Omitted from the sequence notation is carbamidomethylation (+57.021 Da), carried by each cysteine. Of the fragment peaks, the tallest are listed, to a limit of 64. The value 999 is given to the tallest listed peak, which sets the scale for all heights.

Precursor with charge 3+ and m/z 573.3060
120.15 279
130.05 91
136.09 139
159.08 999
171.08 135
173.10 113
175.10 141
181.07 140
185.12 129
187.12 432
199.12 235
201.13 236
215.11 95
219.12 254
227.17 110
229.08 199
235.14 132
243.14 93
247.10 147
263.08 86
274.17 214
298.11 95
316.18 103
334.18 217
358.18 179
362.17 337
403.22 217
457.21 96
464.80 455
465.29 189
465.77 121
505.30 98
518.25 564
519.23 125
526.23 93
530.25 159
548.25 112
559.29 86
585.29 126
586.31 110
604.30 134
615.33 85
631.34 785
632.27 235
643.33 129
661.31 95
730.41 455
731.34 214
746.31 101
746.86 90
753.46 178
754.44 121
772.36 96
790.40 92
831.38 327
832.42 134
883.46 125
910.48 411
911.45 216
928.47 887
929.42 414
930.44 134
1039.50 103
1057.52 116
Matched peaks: 175.10 (y_1 +R), 274.17 (y_2 +V), 403.22 (y_3 +E), 518.25 (y_4 +D), 631.34 (y_5 +I), 730.41 (y_6 +V), 831.38 (y_7 +T), 928.47 (y_8 +P), 464.80 (y_8²⁺), 1057.52 (y_9 +E), 171.08 (b_2 +AV), 334.18 (b_3 +Y), 548.25 (b_5 +VD), 661.31 (b_6 +L), 790.40 (b_7 +E), 530.25 (b_5-H2O), 316.18 (b_3-H2O or y_5²⁺), 643.33 (y_11²⁺ or b_6-H2O), 772.36 (b_14²⁺ or b_7-H2O), 136.09 (Imm-Y), 519.23 (y_4 iso1), 632.27 (y_5 iso1), 731.34 (y_6 iso1), 832.42 (y_7 iso1), 929.42 (y_8 iso1)
Sequences that fit:
1. AVYVDLEPTVIDEVR | 99%
Modified residues: none; Molecular formula: C77H124N18O26; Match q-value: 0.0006; Neutral mass: 1716.896 Da

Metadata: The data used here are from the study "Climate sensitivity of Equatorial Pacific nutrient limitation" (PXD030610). Conditions of this sample: organism: marine plankton community; material: filtered near-surface seawater particles. The protease here was trypsin. The experiment used Orbitrap Fusion as its mass spectrometer. Low-resolution MS/MS; allow 0.5 m/z on fragment masses.